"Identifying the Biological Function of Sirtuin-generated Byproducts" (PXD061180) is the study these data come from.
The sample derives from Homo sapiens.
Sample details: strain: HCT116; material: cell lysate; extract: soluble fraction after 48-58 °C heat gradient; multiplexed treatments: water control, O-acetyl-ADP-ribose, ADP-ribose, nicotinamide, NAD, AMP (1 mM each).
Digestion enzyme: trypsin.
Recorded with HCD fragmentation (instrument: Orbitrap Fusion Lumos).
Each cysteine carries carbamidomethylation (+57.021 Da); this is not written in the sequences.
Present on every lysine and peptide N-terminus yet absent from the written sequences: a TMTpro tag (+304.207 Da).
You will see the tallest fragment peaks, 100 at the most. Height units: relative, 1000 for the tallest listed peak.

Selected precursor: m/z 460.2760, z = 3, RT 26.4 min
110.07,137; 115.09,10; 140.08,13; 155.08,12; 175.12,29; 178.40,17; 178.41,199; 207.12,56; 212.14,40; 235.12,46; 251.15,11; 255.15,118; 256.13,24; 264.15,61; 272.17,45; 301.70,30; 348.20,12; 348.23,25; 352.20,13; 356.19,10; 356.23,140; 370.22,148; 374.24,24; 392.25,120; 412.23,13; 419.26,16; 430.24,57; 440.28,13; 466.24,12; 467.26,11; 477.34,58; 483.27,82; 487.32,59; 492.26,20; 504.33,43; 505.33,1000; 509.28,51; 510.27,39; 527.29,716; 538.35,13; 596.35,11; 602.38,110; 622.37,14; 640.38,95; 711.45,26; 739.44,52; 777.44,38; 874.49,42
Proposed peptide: SLPHLPGTPR
Conf.: confident
Modified residues: only the fixed ones
Calculated mass: 1377.8053 Da
Precursor error: +0.6 ppm
Cleavages seen: 8 of 9
Source protein: Ensconsin (MAP7, Q14244)
Protein's organism: Homo sapiens
Order taken from the database: G7-T8
Fragment ions: imm. H = 110.07, internal-PG = 155.08, y1 = 175.12, internal-PH-CO = 207.12, internal-PH = 235.12, internal-HL = 251.15, y2-NH3 = 255.15, internal-PGT = 256.13, y5++ = 264.15, y2 = 272.17, internal-LPH = 348.20, y3-NH3 = 356.19, b4++ = 370.22, b1 = 392.25, y4-H2O = 412.23, y4 = 430.24, a2 = 477.34, b2-H2O = 487.32, b2 = 505.33, y5-H2O = 509.28, y5-NH3 = 510.27, y5 = 527.29, b3 = 602.38, y6-H2O = 622.37, y6 = 640.38, a4 = 711.45, b4 = 739.44, y7 = 777.44, y8 = 874.49